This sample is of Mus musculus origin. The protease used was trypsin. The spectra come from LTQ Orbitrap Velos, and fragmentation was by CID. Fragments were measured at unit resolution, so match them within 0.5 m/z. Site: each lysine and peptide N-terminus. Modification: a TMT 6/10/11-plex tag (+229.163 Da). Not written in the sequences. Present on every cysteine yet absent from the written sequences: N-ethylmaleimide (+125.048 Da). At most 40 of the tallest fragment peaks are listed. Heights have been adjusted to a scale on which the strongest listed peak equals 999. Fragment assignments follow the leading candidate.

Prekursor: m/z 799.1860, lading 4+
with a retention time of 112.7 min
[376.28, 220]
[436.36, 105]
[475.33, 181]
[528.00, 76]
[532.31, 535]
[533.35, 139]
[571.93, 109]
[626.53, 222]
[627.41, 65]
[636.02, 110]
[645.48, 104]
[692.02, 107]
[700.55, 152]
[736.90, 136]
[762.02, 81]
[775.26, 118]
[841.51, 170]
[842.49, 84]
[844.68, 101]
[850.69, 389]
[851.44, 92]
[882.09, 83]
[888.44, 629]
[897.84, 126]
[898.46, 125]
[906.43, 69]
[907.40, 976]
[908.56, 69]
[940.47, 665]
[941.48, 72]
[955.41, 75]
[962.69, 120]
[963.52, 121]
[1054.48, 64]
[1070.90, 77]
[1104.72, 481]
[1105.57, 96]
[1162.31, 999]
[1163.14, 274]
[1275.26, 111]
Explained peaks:
y1 +K	376.28
y2 +V	475.33
y3 +G	532.31
y4 +L	645.48
y6^2+ +PE	436.36
y8^2+ +RD	571.93
y9^2+ +Q	636.02
y10^2+ +E	700.55
y13^2+ +CAL	906.43
y14^2+ +L	963.52
y17^2+ +GSA	1070.90
b7	955.41
b8 +V	1054.48
b12^2+	692.02
b14^2+ +CA	841.51
b16^2+ +LE	962.69
b18^2+ +QR	1104.72
b19^2+ +D	1162.31
y3 isotope	533.35
ID: GEETPVIVGSALCALEQRDPELGVK [99%]
Mods: only the fixed ones
Theoretical neutral mass: 3192.7106 Da
Share of listed intensity explained: 46%
Backbone bonds with an ion: 14 of 24
Protein: Elongation factor Tu, mitochondrial (Tufm, Q8BFR5)
Taxon: Mus musculus
Precursor neutral mass: 3192.715 Da